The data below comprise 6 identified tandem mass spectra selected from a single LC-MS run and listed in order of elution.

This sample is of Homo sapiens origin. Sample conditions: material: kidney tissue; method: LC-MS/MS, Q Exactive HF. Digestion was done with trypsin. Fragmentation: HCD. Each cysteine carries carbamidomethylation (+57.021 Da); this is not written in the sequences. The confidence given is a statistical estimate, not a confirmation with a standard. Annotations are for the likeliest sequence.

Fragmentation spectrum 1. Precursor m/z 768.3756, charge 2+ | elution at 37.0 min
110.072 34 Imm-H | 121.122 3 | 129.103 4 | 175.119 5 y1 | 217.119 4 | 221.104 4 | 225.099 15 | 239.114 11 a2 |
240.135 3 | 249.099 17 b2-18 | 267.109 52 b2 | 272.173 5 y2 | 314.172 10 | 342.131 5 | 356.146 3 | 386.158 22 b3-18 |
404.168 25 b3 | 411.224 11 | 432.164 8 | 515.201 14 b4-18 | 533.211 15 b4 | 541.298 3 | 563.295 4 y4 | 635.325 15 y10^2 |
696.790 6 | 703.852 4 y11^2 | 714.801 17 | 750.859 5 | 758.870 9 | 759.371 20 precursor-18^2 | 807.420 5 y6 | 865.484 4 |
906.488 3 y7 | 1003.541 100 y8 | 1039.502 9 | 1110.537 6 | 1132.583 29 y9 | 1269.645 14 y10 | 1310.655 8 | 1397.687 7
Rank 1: EHHEPVMIYQPR (secure)
Elemental formula: C68H102N20O19S; Calculated monoisotopic mass: 1534.7351 Da; Source protein: Death-associated protein kinase 1 (DAPK1, P53355); Protein's organism: Homo sapiens

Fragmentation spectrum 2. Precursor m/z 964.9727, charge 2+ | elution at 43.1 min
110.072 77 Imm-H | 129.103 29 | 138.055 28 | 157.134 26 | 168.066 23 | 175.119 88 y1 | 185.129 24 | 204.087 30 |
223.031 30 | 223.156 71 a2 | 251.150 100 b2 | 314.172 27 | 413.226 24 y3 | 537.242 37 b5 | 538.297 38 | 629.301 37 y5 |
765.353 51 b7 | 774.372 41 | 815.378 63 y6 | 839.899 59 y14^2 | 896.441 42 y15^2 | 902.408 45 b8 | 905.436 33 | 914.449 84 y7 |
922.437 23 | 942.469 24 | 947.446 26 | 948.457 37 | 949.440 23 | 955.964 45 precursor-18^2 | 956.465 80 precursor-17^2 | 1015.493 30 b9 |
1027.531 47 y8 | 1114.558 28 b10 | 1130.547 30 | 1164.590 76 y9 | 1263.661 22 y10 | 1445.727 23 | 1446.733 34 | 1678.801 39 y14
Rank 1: HLGNDEVHIVWSEHTR (secure)
Elemental formula: C84H125N27O26; Calculated monoisotopic mass: 1927.9289 Da; Source protein: Ral GTPase-activating protein subunit alpha-1 (RALGAPA1, Q6GYQ0); Protein's organism: Homo sapiens

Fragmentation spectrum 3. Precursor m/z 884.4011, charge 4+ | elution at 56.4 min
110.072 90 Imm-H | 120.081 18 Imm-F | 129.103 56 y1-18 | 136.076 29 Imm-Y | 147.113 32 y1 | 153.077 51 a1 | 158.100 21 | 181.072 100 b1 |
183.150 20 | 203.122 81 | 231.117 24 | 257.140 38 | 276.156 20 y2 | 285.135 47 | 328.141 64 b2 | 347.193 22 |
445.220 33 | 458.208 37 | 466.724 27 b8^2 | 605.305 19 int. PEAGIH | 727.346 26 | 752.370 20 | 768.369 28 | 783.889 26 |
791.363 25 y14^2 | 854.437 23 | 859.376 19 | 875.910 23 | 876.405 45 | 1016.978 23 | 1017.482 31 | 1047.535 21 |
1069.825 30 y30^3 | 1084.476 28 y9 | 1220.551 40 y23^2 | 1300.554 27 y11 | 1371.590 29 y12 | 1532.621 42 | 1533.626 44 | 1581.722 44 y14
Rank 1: (+43.01)-HFPEAGIHYPDSTTGDGKPLATDYNGNCSLEK (probable)
Elemental formula: C152H224N42O54S; Calculated monoisotopic mass: 3533.5794 Da; Source protein: NADH dehydrogenase [ubiquinone] 1 alpha subcomplex subunit 10, mitochondrial (NDUFA10, O95299); Protein's organism: Homo sapiens

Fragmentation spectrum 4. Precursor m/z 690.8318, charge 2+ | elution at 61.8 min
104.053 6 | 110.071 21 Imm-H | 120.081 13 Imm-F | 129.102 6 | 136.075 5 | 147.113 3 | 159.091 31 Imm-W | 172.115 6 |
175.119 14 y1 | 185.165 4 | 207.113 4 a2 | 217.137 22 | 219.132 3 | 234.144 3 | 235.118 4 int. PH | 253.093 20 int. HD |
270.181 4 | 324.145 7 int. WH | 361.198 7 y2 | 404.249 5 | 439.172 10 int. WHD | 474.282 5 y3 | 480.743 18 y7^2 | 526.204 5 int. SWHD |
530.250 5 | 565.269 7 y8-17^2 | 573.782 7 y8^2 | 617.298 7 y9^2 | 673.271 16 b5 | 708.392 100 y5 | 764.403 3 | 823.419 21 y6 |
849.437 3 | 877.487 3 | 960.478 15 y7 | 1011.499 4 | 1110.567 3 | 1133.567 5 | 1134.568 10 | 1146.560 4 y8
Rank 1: FSWHDPHLWR (secure)
Elemental formula: C67H85N19O14; Calculated monoisotopic mass: 1379.6523 Da; Source protein: Protein amnionless (AMN, Q9BXJ7); Protein's organism: Homo sapiens

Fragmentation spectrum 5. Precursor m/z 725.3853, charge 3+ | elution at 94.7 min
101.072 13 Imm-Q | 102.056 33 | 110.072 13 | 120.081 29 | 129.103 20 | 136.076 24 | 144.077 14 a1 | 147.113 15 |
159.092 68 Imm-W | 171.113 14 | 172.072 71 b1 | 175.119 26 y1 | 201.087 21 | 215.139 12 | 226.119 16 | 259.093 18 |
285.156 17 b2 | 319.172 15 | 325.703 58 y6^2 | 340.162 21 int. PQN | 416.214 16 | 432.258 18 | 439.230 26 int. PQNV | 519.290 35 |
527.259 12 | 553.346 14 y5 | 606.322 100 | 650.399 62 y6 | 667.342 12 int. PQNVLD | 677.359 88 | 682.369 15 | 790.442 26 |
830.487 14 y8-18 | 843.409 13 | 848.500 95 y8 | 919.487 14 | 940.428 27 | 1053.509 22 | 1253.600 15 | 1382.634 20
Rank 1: (+43.01)-QLPQNVLDTSWPTPPPALR via the M+1 peak (probable)
Elemental formula: C98H153N27O29; Calculated monoisotopic mass: 2172.1328 Da; Source protein: Unconventional myosin-Ic (MYO1C, O00159); Protein's organism: Homo sapiens

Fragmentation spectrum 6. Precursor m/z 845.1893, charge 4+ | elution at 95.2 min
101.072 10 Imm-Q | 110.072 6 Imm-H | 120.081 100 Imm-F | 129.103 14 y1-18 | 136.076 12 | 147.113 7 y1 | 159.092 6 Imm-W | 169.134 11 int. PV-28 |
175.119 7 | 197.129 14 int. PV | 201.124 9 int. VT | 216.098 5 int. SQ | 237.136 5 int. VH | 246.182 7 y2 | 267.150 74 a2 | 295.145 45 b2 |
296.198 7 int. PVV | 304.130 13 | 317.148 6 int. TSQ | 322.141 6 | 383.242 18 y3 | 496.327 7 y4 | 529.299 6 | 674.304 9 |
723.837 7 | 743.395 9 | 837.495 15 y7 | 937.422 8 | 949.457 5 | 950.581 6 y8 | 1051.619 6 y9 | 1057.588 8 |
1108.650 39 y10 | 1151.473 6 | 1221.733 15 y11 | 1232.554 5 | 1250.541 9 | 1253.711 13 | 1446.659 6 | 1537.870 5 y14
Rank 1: FFVDGQWVHDPSEPVVTSQLGTINNLIHVK via the M+1 peak (probable)
Elemental formula: C155H234N40O45; Calculated monoisotopic mass: 3375.7252 Da; Source protein: 5'-AMP-activated protein kinase subunit beta-2 (PRKAB2, O43741); Protein's organism: Homo sapiens